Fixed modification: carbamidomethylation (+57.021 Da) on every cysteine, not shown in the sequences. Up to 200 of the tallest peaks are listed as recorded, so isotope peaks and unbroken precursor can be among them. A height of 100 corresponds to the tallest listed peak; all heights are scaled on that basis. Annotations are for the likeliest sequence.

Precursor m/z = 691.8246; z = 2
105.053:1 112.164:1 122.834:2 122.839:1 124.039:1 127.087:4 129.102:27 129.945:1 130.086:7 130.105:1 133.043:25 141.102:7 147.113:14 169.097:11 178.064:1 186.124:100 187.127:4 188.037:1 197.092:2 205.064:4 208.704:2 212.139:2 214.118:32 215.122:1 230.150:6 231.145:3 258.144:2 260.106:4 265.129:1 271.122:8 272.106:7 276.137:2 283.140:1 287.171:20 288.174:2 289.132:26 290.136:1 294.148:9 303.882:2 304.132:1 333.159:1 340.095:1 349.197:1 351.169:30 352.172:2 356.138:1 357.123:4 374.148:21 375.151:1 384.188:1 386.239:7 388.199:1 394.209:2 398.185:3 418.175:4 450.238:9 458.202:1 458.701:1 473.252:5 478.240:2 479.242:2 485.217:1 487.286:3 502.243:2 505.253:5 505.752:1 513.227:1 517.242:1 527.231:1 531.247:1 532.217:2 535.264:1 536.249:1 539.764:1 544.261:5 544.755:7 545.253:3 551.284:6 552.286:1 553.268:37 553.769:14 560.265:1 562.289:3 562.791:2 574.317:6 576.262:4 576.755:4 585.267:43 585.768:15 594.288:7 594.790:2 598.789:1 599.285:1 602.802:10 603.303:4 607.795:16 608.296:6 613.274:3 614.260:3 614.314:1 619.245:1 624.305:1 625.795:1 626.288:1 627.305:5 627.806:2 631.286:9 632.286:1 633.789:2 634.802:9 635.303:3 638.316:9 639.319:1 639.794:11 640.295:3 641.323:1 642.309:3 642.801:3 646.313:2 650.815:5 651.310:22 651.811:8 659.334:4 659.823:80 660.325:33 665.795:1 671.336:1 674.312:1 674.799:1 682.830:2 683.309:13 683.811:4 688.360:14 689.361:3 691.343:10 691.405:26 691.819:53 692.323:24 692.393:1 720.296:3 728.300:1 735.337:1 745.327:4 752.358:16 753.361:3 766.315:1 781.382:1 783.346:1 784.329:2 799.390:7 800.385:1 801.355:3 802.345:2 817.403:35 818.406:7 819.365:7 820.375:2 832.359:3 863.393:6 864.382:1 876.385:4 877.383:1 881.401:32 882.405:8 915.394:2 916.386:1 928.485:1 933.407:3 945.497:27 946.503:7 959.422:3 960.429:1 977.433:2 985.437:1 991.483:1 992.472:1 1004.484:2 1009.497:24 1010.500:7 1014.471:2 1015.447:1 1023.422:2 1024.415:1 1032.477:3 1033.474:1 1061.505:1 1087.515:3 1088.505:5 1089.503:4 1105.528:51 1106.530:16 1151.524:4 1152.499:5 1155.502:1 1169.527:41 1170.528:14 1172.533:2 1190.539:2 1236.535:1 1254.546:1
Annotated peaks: 147.113 y1, 294.148 y2, 351.169 y3, 450.238 y4, 551.284 y5, 638.316 y6, 752.358 y7, 881.401 y8, 1009.497 y9, 505.253 y9++, 1169.527 y10, 585.267 y10++, 634.802 y11++, 214.118 b2, 374.148 b3, 502.243 b4, 631.286 b5, 745.327 b6, 832.359 b7, 933.407 b8, 1032.477 b9, 1236.535 b11, 129.102 y1-H2O, 130.086 y1-NH3, 230.150 y2-CH4SO, 276.137 y2-H2O, 287.171 y3-CH4SO, 333.159 y3-H2O, 386.239 y4-CH4SO, 487.286 y5-CH4SO, 574.317 y6-CH4SO, 688.360 y7-CH4SO, 735.337 y7-NH3, 817.403 y8-CH4SO, 863.393 y8-H2O, 864.382 y8-NH3, 945.497 y9-CH4SO, 991.483 y9-H2O, 992.472 y9-NH3, 473.252 y9-CH4SO++, 1105.528 y10-CH4SO, 1151.524 y10-H2O, 1152.499 y10-NH3, 553.268 y10-CH4SO++, 576.262 y10-H2O++, 576.755 y10-NH3++, 602.802 y11-CH4SO++, 625.795 y11-H2O++, 626.288 y11-NH3++, 197.092 b2-NH3, 356.138 b3-H2O, 357.123 b3-NH3, 485.217 b4-NH3, 613.274 b5-H2O, 614.260 b5-NH3, 728.300 b6-NH3, 915.394 b8-H2O, 916.386 b8-NH3, 458.202 b8-H2O++, 1014.471 b9-H2O, 1015.447 b9-NH3, 536.249 b10-H2O++, 1172.533 b11-CH4SO, 186.124 a2, 1004.484 a9, 659.823 precursor-CH4SO++, 683.309 precursor-NH3++, 691.819 precursor++, 205.064 internal GM[+15.9949], 258.144 internal KE, 260.106 internal VC, 289.132 internal CK, 304.132 internal VGM[+15.9949], 388.199 internal VCK, 418.175 internal CKE, 517.242 internal VCKE, 532.217 internal CKEN, 133.043 immonium C(cam), 130.105 y1-H2O isotope, 187.127 a2 isotope, 215.122 b2 isotope, 288.174 y3-CH4SO isotope, 290.136 internal CK isotope, 352.172 y3 isotope, 375.151 b3 isotope, 458.701 b8-H2O++ isotope, 505.752 y9++ isotope, 552.286 y5 isotope, 553.769 y10-CH4SO++ isotope, 585.768 y10++ isotope, 603.303 y11-CH4SO++ isotope, 632.286 b5 isotope, 635.303 y11++ isotope, 639.319 y6 isotope, 660.325 precursor-CH4SO++ isotope, 683.811 precursor-NH3++ isotope, 689.361 y7-CH4SO isotope, 692.323 precursor++ isotope, 753.361 y7 isotope, 818.406 y8-CH4SO isotope, 882.405 y8 isotope, 946.503 y9-CH4SO isotope, 1010.500 y9 isotope, 1033.474 b9 isotope, 1106.530 y10-CH4SO isotope, 1170.528 y10 isotope
Proposed sequence: NVCKENSTVGM[+15.9949]K
Reliability: 99%
Intensity explained: 79%
Bonds covered: 11 of 11
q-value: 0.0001
Protein: Inactive ADP-ribosyltransferase ARH2 (ADPRHL1, Q8NDY3)
Taxon: Homo sapiens

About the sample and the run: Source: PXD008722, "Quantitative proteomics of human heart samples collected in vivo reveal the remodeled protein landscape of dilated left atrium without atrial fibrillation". The origin of the sample is Homo sapiens. The enzyme used for digestion was trypsin. Spectra from Q Exactive, fragmentation method HCD.